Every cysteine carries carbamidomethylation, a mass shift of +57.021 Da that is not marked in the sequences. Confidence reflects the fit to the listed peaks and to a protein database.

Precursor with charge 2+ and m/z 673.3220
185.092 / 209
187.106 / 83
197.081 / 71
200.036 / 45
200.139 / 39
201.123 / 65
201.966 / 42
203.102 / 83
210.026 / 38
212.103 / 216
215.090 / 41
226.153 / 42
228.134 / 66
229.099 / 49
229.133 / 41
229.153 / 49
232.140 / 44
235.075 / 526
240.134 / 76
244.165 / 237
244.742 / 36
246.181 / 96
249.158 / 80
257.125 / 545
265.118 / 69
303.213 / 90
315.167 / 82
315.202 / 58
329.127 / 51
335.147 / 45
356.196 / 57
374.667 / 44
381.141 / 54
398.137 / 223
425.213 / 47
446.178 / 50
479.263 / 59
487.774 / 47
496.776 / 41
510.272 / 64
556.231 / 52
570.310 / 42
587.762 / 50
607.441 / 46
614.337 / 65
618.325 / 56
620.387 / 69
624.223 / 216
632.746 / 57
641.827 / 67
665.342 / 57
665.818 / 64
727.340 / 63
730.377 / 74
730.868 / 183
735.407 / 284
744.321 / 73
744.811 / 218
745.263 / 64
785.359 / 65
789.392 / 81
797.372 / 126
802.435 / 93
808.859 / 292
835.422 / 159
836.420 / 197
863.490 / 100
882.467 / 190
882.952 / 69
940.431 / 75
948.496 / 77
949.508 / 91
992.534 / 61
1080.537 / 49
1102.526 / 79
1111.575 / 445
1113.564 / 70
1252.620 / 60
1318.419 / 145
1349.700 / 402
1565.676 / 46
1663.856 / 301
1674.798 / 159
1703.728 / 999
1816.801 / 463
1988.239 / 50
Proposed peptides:
* SM(ox)YLDIEYAPK, confident
Modified residues: oxidation on M2
Molecular formula: C61H92N12O20S
Mass error: +1.7 ppm
Matched intensity: 17%
Backbone bonds with an ion: 5 of 10
Protein match: Neural cell adhesion molecule 2 (NCAM2, O15394)
Position in protein: 392-402
Taxon: Homo sapiens
Precursor neutral mass: 1344.629 Da
Annotated peaks: 226.15 y2-H2O; 235.08 b2; 244.17 y2; 315.20 y3; 398.14 b3; 835.42 y7; 948.50 y8; 1111.58 y9

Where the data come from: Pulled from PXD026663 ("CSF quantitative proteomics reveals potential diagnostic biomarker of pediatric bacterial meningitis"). organism=Homo sapiens. Recorded for this sample: material: cerebrospinal fluid. Proteins were digested with trypsin. Mass spectrometer used: Q Exactive. Charge deconvolution was applied to those fragments whose charge was readable.